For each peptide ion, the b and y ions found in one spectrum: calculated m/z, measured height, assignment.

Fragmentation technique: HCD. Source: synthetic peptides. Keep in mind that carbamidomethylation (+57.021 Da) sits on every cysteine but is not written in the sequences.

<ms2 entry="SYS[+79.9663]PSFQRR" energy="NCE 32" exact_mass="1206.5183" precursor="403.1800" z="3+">
<moz>175.12 251.10 303.68 347.19 395.72 459.28 606.35 693.38</moz>
<h>26 13 4 15 100 3 2 5</h>
<label>"y1" "b2" "y4^2" "y5^2" "y6^2" "y3" "y4" "y5"</label>
</ms2>

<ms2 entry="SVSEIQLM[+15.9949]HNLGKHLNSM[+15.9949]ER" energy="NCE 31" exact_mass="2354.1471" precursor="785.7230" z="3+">
<moz>175.12 187.11 274.14 403.18 451.71 516.27 652.27 726.36 727.38 765.36 799.88 856.42 902.41 904.44 920.45 976.99 1041.50 1085.03</moz>
<h>19 100 27 42 62 19 31 46 23 54 23 58 42 19 42 35 19 73</h>
<label>"y1" "b2" "b3" "b4" "y7^2" "b5" "y5" "y12^2" "b13^2" "y6" "y13^2" "y14^2" "y7" "b8" "y15^2" "y16^2" "b9" "y18^2"</label>
</ms2>

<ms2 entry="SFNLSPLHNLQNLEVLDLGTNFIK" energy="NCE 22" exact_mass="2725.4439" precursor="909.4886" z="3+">
<moz>147.11 349.15 622.36 679.38 683.35 739.89 792.46 804.41 853.95 907.49 968.00 1020.57 1024.54 1089.60 1119.64 1133.12 1246.68 1248.68</moz>
<h>31 19 19 81 44 62 25 75 100 88 38 88 25 25 62 44 25 44</h>
<label>"y1" "b3" "y5" "y6" "b12^2" "b13^2" "y7" "b14^2" "b15^2" "y8" "b17^2" "y9" "b18^2" "y19^2" "y10" "y20^2" "y22^2" "y11"</label>
</ms2>

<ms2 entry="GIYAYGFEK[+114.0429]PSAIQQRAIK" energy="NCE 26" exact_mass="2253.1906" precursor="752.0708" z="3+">
<moz>147.11 171.11 334.18 405.21 556.33 568.28 615.39 625.30 677.40 741.92 815.46 843.97 856.54 925.50 961.02 1042.55 1111.66 1143.55 1353.80</moz>
<h>3 8 34 24 8 5 2 1 12 14 20 100 2 98 63 42 20 2 1</h>
<label>"y1" "b2" "b3" "b4" "y10^2" "b5" "y5" "b6" "y11^2" "y12^2" "y13^2" "y14^2" "y7" "y15^2" "y16^2" "y17^2" "y10" "b9" "y11"</label>
</ms2>

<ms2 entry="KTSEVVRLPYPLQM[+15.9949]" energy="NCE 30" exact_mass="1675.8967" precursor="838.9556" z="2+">
<moz>166.05 230.15 294.11 317.18 407.20 446.22 457.28 504.25 505.80 545.29 587.33 635.86 644.36 667.31 692.40 756.43 764.36 800.46 877.45 913.55 1010.60 1033.55 1132.62 1173.66 1231.69 1270.72 1360.73 1383.80 1447.76 1548.81</moz>
<h>33 16 42 2 8 5 3 100 3 9 16 22 9 4 27 53 22 26 8 32 5 15 17 80 9 3 6 32 8 5</h>
<label>"y1" "b2" "y2" "b3" "y3" "b4" "b8^2" "y4" "b9^2" "b5" "b10^2" "b11^2" "b6" "y5" "b12^2" "b13^2" "y6" "b7" "y7" "b8" "b9" "y8" "y9" "b10" "y10" "b11" "y11" "b12" "y12" "y13"</label>
</ms2>

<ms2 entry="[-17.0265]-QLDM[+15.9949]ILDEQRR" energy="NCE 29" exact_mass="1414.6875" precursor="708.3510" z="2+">
<moz>175.12 225.12 331.22 340.15 352.18 408.72 459.28 465.26 487.19 538.78 588.32 596.29 600.27 703.35 713.35 816.43 828.38 1241.58</moz>
<h>27 3 2 8 6 8 19 11 45 100 48 6 24 8 9 4 5 7</h>
<label>"y1" "b2" "y2" "b3" "y5^2" "y6^2" "y3" "y7^2" "b4" "y8^2" "y4" "y9^2" "b5" "y5" "b6" "y6" "b7" "b10"</label>
</ms2>

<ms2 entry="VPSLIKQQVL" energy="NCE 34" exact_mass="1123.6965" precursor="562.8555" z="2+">
<moz>132.10 197.13 231.17 284.16 359.23 383.74 397.24 447.77 487.29 497.31 510.33 513.32 615.38 638.42 728.47 766.48 841.55 894.54 928.58 993.61 1025.64</moz>
<h>31 52 35 24 5 8 29 53 10 6 32 100 70 9 45 17 31 51 63 4 20</h>
<label>"y1" "b2" "y2" "b3" "y3" "b7^2" "b4" "b8^2" "y4" "b9^2" "b5" "y9^2" "y5" "b6" "y6" "b7" "y7" "b8" "y8" "b9" "y9"</label>
</ms2>

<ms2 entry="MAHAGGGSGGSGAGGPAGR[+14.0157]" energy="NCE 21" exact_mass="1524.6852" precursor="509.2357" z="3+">
<moz>207.63 236.14 246.16 264.65 300.17 317.19 328.68 372.19 392.16 414.25 435.68 464.19 468.20 471.27 499.71 528.22 528.29 556.73 599.33 656.35 669.28 726.30 743.38 783.32 870.35 927.37 998.41 1055.43 1112.45</moz>
<h>12 8 3 6 7 1 13 6 3 29 11 29 2 29 35 11 100 13 14 16 3 3 2 9 11 15 3 3 2</h>
<label>"y4^2" "y5^2" "y2" "y6^2" "y7^2" "y3" "y8^2" "y9^2" "b10^2" "y4" "b11^2" "b12^2" "b5" "y5" "b13^2" "b14^2" "y6" "b15^2" "y7" "y8" "b8" "b9" "y9" "b10" "b11" "b12" "b13" "b14" "b15"</label>
</ms2>

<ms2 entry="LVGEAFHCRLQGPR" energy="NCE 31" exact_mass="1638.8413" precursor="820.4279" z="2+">
<moz>175.12 213.16 270.18 272.17 329.19 457.25 470.26 512.27 570.34 585.80 617.33 621.32 656.33 684.85 685.84 714.35 733.37 754.39 763.89 886.47 914.42 1070.52 1183.60 1311.66 1465.74</moz>
<h>13 8 4 6 13 8 4 10 10 10 4 100 8 8 4 17 3 9 7 7 5 6 5 11 4</h>
<label>"y1" "b2" "b3" "y2" "y3" "y4" "b5" "y8^2" "y5" "y9^2" "b6" "y10^2" "b11^2" "b12^2" "y11^2" "y12^2" "b13^2" "b7" "y13^2" "y7" "b8" "b9" "b10" "b11" "b13"</label>
</ms2>

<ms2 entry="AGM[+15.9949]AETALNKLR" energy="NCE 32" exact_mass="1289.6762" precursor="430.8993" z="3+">
<moz>129.07 175.12 208.65 265.67 276.10 288.20 322.22 347.14 357.73 408.26 416.30 472.78 508.30 530.34 577.23 581.82 610.33 643.42 714.46 815.51 944.55 1015.59</moz>
<h>22 39 5 9 21 32 12 3 17 44 40 16 60 100 3 9 8 63 53 79 28 26</h>
<label>"b2" "y1" "y3^2" "y4^2" "b3" "y2" "y5^2" "b4" "y6^2" "y7^2" "y3" "y8^2" "y9^2" "y4" "b6" "y10^2" "y11^2" "y5" "y6" "y7" "y8" "y9"</label>
</ms2>

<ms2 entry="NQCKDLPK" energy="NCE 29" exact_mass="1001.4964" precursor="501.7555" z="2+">
<moz>147.11 243.11 244.17 357.25 380.70 403.14 428.70 444.73 472.28 531.23 600.37 646.26 759.35 760.40 856.40 888.46</moz>
<h>18 32 100 38 10 10 1 23 15 2 14 35 44 83 1 4</h>
<label>"y1" "b2" "y2" "y3" "y6^2" "b3" "b7^2" "y7^2" "y4" "b4" "y5" "b5" "b6" "y6" "b7" "y7"</label>
</ms2>

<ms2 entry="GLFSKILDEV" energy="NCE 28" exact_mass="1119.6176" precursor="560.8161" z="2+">
<moz>118.09 171.11 247.13 318.18 362.16 405.21 437.76 475.24 475.76 533.31 588.32 646.39 716.42 759.48 803.45 874.50 950.52 1003.55</moz>
<h>39 42 9 12 12 7 2 5 17 5 5 22 22 28 71 32 100 39</h>
<label>"y1" "b2" "y2" "b3" "y3" "b4" "b8^2" "y4" "y8^2" "b5" "y5" "b6" "y6" "b7" "y7" "b8" "y8" "b9"</label>
</ms2>

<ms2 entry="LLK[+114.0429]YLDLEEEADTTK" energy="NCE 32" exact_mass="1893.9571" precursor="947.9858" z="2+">
<moz>147.11 227.18 248.16 349.21 464.24 469.31 535.27 632.38 664.31 745.46 793.36 834.90 860.49 891.44 922.40 973.57 1035.48 1150.51 1263.60 1426.66 1668.80</moz>
<h>7 11 12 30 24 100 33 24 29 12 30 31 5 6 41 5 44 81 99 92 11</h>
<label>"y1" "b2" "y2" "y3" "y4" "b3" "y5" "b4" "y6" "b5" "y7" "y13^2" "b6" "y14^2" "y8" "b7" "y9" "y10" "y11" "y12" "y13"</label>
</ms2>